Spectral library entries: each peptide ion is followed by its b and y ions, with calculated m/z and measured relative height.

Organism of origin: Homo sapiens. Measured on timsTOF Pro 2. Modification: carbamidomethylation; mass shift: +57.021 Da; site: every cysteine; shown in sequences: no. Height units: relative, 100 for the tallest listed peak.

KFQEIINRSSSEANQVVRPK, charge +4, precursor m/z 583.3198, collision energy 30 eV
[
400.267 / 40 y3
404.229 / 28 b3
420.756 / 47 y7^2
499.335 / 44 y4
533.272 / 44 b4
558.812 / 21 b9^2
598.404 / 100 y5
645.844 / 60 b11^2
646.356 / 51 b5
710.365 / 56 b12^2
726.462 / 30 y6
745.884 / 52 b13^2
802.905 / 60 b14^2
840.505 / 9 y7
842.958 / 8 y15^2
866.934 / 51 b15^2
1028.051 / 32 y18^2
1290.680 / 14 b11
]

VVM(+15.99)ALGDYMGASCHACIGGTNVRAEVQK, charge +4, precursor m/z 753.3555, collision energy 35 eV
[
346.180 / 79 b3
417.217 / 71 b4
530.301 / 100 b5
579.815 / 75 y11^2
587.322 / 39 b6
636.357 / 62 y12^2
702.349 / 68 b7
716.372 / 62 y13^2
751.891 / 24 y14^2
865.412 / 58 b8
900.436 / 49 y16^2
979.470 / 75 y18^2
996.453 / 33 b9
1007.981 / 48 y19^2
1073.501 / 62 y20^2
1124.511 / 24 b11
1155.033 / 38 y21^2
1158.623 / 54 y11
1211.543 / 16 b12
1241.057 / 34 y23^2
1297.599 / 52 y24^2
]

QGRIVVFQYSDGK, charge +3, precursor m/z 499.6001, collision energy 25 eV
[
277.674 / 39 b5^2
400.742 / 39 b7^2
406.193 / 44 y4
422.695 / 40 y7^2
455.272 / 31 b4
464.772 / 100 b8^2
554.341 / 28 b5
569.257 / 39 y5
653.409 / 24 b6
656.356 / 42 y11^2
684.867 / 44 y12^2
697.315 / 25 y6
800.478 / 33 b7
844.384 / 86 y7
928.536 / 21 b8
943.452 / 28 y8
]

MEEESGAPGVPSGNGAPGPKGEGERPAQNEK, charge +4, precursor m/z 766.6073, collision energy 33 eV
[
390.133 / 65 b3
519.176 / 100 b4
734.266 / 65 b7
797.403 / 70 y15^2
831.319 / 43 b8
888.340 / 54 b9
946.964 / 62 y19^2
987.409 / 54 b10
1028.512 / 67 y9
1039.006 / 67 y21^2
1157.555 / 60 y10
1165.578 / 80 y24^2
]

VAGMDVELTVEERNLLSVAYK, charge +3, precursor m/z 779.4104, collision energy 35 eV
[
228.134 / 62 b3
381.213 / 40 y3
474.202 / 31 b5
532.317 / 36 y9^2
567.314 / 14 y5
573.270 / 14 b6
596.838 / 28 y10^2
661.359 / 31 y11^2
680.398 / 22 y6
702.313 / 25 b7
710.893 / 46 y12^2
761.417 / 30 y13^2
772.375 / 44 b14^2
815.397 / 22 b8
817.959 / 74 y14^2
882.481 / 100 y15^2
885.459 / 30 b16^2
907.525 / 20 y8
916.444 / 10 b9
932.015 / 65 y16^2
989.528 / 65 y17^2
1014.028 / 27 b19^2
1055.048 / 30 y18^2
1083.559 / 94 y19^2
1119.078 / 84 y20^2
1192.668 / 20 y10
1521.827 / 24 y13
]

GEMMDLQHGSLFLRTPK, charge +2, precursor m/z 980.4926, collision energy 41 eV
[
345.213 / 100 y3
501.314 / 66 y4
614.398 / 48 y5
942.381 / 54 b8
961.583 / 38 y8
1018.604 / 51 y9
1155.663 / 26 y10
1283.722 / 29 y11
]

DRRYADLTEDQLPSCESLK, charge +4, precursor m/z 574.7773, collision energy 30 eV
[
347.229 / 68 y3
389.186 / 85 b6^2
410.697 / 63 y7^2
467.239 / 54 y8^2
476.271 / 33 y4
496.251 / 49 b8^2
560.773 / 80 b9^2
618.286 / 78 b10^2
636.302 / 38 y5
682.315 / 89 b11^2
723.334 / 98 y6
738.857 / 55 b12^2
820.387 / 100 y7
890.448 / 86 b7
933.471 / 42 y8
]

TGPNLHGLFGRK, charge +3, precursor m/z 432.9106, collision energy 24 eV
[
147.113 / 5 y1
360.235 / 16 y3
464.280 / 69 y8^2
507.304 / 61 y4
521.301 / 49 y9^2
569.828 / 31 y10^2
598.338 / 100 y11^2
620.388 / 37 y5
677.409 / 46 y6
814.468 / 37 y7
927.552 / 32 y8
]

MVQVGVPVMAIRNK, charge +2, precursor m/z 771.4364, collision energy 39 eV
[
231.116 / 18 b2
359.175 / 14 b3
417.257 / 21 y3
458.243 / 21 b4
515.265 / 25 b5
530.341 / 17 y4
601.378 / 11 y5
614.333 / 15 b6
732.419 / 15 y6
810.454 / 15 b8
831.487 / 13 y7
928.540 / 100 y8
1027.608 / 10 y9
1084.630 / 18 y10
1183.698 / 11 y11
1311.757 / 12 y12
]

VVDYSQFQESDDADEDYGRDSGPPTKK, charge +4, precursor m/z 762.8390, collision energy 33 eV
[
314.171 / 53 b3
357.711 / 69 y7^2
473.308 / 21 y4
477.234 / 42 b4
521.786 / 56 y10^2
564.266 / 28 b5
570.361 / 50 y5
603.317 / 61 y11^2
660.831 / 24 y12^2
692.325 / 71 b6
714.414 / 49 y7
725.352 / 58 y13^2
782.866 / 62 y14^2
818.384 / 83 y15^2
829.441 / 62 y8
839.393 / 50 b7
875.898 / 86 y16^2
933.411 / 66 y17^2
967.452 / 38 b8
976.927 / 100 y18^2
1041.448 / 70 y19^2
1096.495 / 37 b9
1105.478 / 67 y20^2
1179.012 / 67 y21^2
1599.645 / 21 b14
]

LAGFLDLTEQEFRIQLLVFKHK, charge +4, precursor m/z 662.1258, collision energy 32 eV
[
242.150 / 73 b3
284.172 / 95 y2
386.247 / 53 y6^2
389.218 / 94 b4
506.819 / 78 y8^2
559.335 / 96 y4
617.329 / 42 b6
641.411 / 85 y10^2
658.404 / 61 y5
714.946 / 59 y11^2
730.413 / 69 b7
771.488 / 78 y6
779.467 / 53 y12^2
843.496 / 89 y13^2
884.572 / 55 y7
908.017 / 99 y14^2
938.004 / 61 b16^2
958.541 / 100 y15^2
1015.083 / 51 y16^2
1072.597 / 46 y17^2
]